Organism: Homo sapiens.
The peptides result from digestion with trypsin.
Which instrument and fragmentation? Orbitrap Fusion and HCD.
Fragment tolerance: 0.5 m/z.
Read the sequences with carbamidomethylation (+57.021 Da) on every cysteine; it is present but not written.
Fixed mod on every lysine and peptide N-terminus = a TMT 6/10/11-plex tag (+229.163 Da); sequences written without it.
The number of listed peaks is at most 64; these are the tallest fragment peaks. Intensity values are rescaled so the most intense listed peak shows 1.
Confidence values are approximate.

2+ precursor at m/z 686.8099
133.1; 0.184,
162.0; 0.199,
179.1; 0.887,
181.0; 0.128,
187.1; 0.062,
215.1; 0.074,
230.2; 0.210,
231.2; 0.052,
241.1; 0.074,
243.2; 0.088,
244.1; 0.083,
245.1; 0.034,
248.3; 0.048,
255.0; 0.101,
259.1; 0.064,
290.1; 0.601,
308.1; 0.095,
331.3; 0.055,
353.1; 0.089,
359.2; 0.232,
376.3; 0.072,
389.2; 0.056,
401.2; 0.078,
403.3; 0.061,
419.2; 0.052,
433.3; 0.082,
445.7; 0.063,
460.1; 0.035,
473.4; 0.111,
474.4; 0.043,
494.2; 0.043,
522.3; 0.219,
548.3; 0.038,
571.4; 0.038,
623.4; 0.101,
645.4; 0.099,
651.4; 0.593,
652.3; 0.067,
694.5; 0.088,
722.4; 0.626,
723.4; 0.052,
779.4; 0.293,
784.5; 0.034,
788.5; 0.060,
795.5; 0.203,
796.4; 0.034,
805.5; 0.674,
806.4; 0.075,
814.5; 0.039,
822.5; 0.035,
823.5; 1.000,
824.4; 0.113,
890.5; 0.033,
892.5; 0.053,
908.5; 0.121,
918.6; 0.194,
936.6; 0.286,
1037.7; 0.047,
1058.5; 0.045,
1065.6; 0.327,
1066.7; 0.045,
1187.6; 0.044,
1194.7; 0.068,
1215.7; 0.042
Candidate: EYEATLEEC (prob. 99%)
Modifications: only the fixed ones | Formula: C55[13C]4H90N11[15N]O23S | Calculated mass: 1371.6067 Da | Mass error: -1.1 ppm | Intensity explained: 68% | Cleavages seen: 6 of 8 | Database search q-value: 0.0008 | Protein: Albumin (ALB, P02769) | Residues: 375-383 | Neutral mass: 1371.605 Da | Order taken from the database: E3-T5
Matched peaks: 179.1: y1 | 290.1: y2-H2O | 308.1: y2 | 331.3: a1 | 359.2: b1 | 419.2: y3-H2O | 522.3: b2 | 623.4: a3 | 651.4: y5 or b3 | 694.5: a4 | 722.4: y6 or b4 | 795.5: a5 | 805.5: b5-H2O | 806.4: b5-H2O M+1 | 823.5: b5 | 824.4: b5 M+1 | 908.5: a6 | 918.6: b6-H2O | 936.6: b6 | 1037.7: a7 | 1065.6: b7 | 1066.7: b7 M+1 | 1194.7: b8